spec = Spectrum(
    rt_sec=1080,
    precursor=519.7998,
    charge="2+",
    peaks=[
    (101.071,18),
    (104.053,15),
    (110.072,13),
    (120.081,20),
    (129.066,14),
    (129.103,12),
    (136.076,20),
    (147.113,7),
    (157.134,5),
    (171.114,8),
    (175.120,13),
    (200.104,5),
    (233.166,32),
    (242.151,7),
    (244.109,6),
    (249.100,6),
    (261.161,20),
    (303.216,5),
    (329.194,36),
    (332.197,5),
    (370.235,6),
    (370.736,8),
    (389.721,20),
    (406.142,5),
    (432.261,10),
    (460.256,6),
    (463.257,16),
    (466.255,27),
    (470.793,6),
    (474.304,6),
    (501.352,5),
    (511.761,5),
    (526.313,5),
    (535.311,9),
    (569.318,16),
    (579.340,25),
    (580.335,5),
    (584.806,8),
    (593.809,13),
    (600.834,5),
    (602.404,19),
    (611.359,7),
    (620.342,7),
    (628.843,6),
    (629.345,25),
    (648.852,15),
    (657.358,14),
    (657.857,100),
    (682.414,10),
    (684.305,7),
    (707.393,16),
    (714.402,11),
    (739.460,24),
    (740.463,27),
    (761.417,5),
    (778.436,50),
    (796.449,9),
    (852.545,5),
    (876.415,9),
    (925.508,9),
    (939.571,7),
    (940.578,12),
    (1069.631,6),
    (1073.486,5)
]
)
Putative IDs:
  LFAQLHPGR (99%)
Theoretical neutral mass: 1037.5770 Da
Explained intensity: 38%
From protein: DNA-binding domain, excisionase family (DVU_3193, Q725M0)
Observed mass: 1037.585 Da
Identified fragments: 101.071 = Imm-Q; 110.072 = Imm-H; 120.081 = Imm-F; 175.120 = y1; 233.166 = a2; 261.161 = b2; 329.194 = y3; 332.197 = b3; 389.721 = y7++; 432.261 = a4; 460.256 = b4; 463.257 = y8++; 466.255 = y4; 579.340 = y5; 707.393 = y6; 778.436 = y7; 925.508 = y8

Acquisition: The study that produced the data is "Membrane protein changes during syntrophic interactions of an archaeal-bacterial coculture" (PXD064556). Organisms in this study: Nitratidesulfovibrio vulgaris str. Hildenborough and Methanococcus maripaludis S2. Conditions of this sample: material: whole cells; medium: CCMA medium, anaerobic, 37 °C; time: stationary phase. The digesting enzyme was trypsin. The instrument in this experiment was Orbitrap Exploris 480; ions were fragmented by HCD.